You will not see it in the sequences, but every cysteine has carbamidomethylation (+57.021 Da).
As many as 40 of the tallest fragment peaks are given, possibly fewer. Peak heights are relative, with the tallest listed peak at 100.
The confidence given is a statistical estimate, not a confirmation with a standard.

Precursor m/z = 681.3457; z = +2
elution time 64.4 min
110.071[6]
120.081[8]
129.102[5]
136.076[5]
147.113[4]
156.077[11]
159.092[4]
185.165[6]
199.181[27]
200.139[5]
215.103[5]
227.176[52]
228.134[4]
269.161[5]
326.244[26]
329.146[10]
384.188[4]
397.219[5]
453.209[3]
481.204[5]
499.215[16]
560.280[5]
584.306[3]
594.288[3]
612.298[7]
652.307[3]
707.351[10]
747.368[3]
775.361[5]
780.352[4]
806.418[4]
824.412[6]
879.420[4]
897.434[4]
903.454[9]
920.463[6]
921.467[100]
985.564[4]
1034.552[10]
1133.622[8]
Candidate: VDNINVFYGAIH (very high)
PTMs: none
Precursor mass error: -0.5 ppm
Neutral mass: 1360.677 Da
Specificity: one end was not made by the enzyme
Residues whose order the peaks leave open: V1-D2, G9-A10
Peak annotations: 110.071 = imm(H) | 120.081 = imm(F) | 136.076 = imm(Y) | 156.077 = y1 | 215.103 = b2 | 269.161 = y2 | 329.146 = b3 | 397.219 = y4 | 560.280 = y5 | 707.351 = y6 | 806.418 = y7 | 920.463 = y8

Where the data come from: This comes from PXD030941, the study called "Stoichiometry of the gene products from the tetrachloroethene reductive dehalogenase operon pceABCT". The proteins were cleaved with trypsin. Note that the instrument was Orbitrap Exploris 480.